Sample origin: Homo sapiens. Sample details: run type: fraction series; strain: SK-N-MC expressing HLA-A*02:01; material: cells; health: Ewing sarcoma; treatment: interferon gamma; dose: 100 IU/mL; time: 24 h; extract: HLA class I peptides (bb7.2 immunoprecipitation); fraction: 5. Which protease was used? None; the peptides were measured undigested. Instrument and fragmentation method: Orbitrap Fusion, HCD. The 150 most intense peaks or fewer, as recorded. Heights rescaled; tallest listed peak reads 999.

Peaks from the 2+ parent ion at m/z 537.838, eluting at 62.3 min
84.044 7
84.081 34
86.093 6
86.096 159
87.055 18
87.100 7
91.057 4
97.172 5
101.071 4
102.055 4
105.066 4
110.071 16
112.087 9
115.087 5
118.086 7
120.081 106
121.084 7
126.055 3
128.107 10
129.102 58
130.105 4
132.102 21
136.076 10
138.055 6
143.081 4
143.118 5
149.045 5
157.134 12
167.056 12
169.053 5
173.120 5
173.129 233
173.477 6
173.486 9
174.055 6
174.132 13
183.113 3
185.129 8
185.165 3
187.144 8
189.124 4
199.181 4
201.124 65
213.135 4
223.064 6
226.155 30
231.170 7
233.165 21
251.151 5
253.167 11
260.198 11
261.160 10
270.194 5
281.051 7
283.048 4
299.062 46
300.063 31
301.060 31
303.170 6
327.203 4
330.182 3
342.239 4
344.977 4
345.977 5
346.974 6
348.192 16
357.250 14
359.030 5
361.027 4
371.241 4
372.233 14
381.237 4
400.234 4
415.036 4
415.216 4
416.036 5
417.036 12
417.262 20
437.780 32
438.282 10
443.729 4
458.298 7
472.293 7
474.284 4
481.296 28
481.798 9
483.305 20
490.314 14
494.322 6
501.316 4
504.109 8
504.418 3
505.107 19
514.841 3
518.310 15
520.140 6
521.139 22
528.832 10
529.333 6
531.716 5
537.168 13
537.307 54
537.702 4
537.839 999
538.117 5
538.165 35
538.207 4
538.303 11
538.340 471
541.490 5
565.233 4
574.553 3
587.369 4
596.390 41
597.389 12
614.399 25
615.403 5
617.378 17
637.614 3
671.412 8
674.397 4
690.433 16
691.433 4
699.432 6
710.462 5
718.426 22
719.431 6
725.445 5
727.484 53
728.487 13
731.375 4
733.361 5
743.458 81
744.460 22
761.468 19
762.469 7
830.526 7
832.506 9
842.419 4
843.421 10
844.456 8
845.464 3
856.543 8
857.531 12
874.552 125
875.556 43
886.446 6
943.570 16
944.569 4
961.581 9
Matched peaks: 132.102 -> y1, 260.198 -> y2, 357.250 -> y3, 458.298 -> y4, 614.399 -> y5, 727.484 -> y6, 874.552 -> y7, 437.780 -> y7^2, 494.322 -> y8^2, 201.124 -> b2, 348.192 -> b3, 617.378 -> b5, 718.426 -> b6, 943.570 -> b8, 472.293 -> b8^2, 596.390 -> y5-18, 710.462 -> y6-17, 856.543 -> y7-18, 857.531 -> y7-17, 183.113 -> b2-18, 330.182 -> b3-18, 173.129 -> a2, 690.433 -> a6, 528.832 -> prec-18^2, 537.839 -> prec^2, 226.155 -> internal PK, 233.165 -> internal LF-28, 261.160 -> internal LF, 270.194 -> internal LR, 327.203 -> internal TPK, 371.241 -> internal LRT, 417.262 -> internal FLR, 483.305 -> internal RTPK, 518.310 -> internal FLRT, 84.081 -> imm. K-17, 86.096 -> imm. L/I, 112.087 -> imm. R-17, 120.081 -> imm. F, 87.100 -> imm. L/I iso1, 121.084 -> imm. F iso1, 438.282 -> y7^2 iso1, 529.333 -> prec-18^2 iso1, 597.389 -> y5-18 iso1, 615.403 -> y5 iso1, 691.433 -> a6 iso1, 719.431 -> b6 iso1, 728.487 -> y6 iso1, 875.556 -> y7 iso1, 944.569 -> b8 iso1
Shortlist: {"SLFLRTPKI": 0.99}
Modified residues: none
Formula: C51H87N13O12
Theoretical neutral mass: 1073.6597 Da
Bond coverage: 8 of 8
Protein's organism: Homo sapiens